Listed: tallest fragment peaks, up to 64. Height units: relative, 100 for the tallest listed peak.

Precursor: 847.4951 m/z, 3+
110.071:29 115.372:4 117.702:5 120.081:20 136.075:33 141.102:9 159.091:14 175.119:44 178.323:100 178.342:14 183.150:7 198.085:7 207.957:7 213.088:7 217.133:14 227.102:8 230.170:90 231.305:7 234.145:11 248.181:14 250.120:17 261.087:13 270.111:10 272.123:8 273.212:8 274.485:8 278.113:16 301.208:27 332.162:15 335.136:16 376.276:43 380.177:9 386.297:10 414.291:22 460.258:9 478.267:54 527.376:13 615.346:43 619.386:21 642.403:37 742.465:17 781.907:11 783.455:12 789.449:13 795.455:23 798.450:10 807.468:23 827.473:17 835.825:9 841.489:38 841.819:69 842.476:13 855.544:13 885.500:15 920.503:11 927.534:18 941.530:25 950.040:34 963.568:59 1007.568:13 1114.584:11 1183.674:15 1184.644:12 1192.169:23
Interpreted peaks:
175.119: y1
615.346: y4
807.468: y11++
950.040: y14++
301.208: b1
414.291: b2
527.376: b3
642.403: b4
927.534: b7
963.568: b14++
1183.674: b17++
941.530: y14-NH3++
273.212: a1
386.297: a2
841.489: parent-H2O+++
841.819: parent-NH3+++
110.071: immonium H
120.081: immonium F
230.170: whole tag
Assignment: (+229.16)-AILN(+0.98)GIDSINK(+229.16)VLDHFRR - 75%

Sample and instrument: Origin (species): Homo sapiens. Recorded for this sample: material: cultured cells. The proteins had been digested by trypsin. Instrument: Orbitrap Fusion Lumos; fragmentation: HCD.